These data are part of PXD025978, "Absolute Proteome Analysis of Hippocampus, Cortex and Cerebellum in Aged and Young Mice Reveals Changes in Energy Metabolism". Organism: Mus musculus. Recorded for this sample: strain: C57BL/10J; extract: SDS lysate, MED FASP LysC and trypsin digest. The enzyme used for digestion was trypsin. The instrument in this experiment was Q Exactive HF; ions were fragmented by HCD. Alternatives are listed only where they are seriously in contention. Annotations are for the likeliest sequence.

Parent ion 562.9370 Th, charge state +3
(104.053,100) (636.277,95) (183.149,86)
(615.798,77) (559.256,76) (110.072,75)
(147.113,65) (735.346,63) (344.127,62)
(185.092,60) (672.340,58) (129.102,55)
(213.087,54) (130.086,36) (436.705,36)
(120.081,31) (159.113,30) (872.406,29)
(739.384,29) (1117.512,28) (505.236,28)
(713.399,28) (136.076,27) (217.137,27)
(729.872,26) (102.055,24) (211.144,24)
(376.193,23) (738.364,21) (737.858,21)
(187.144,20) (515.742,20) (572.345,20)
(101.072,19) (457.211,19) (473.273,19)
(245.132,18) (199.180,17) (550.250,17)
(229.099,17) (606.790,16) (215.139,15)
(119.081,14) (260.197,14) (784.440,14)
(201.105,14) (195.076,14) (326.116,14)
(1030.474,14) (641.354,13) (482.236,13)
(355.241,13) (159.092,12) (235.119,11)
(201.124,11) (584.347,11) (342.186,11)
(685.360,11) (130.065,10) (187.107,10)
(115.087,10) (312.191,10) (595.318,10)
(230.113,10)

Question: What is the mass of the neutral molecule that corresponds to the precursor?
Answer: The m/z less the proton mass (1.00728), all multiplied by 3, is 1685.789 Da.

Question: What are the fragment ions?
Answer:
immonium E 102.055
immonium M 104.053
immonium H 110.072
a_2 185.092
b_2-H2O 195.076
int PM-CO 201.105
int LS 201.124
b_2 213.087
int ML-CO 217.137
int PM 229.099
int ML 245.132
b_3-H2O 326.116
int PML 342.186
b_3 344.127
y_4 376.193
y_8²⁺ 436.705
b_4 457.211
y_5 505.236
y_10²⁺ 515.742
y_11-H2O²⁺ 550.250
y_11²⁺ 559.256
y_12-H2O²⁺ 606.790
y_12²⁺ 615.798
y_6 636.277
y_13²⁺ 672.340
y_7 735.346
y_14²⁺ 737.858
y_14²⁺+i 738.364
y_8 872.406
y_10 1030.474
y_11 1117.512

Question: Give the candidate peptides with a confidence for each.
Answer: DPMLLSGTHVMEGSGR
Probability correct: 99%
Alternatives: nothing close

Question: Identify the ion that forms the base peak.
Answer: What appears at m/z 104.053 is immonium M, namely the immonium ion of methionine.

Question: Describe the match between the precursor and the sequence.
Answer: The mass error is +1.6 ppm, as the calculated m/z is 562.9361.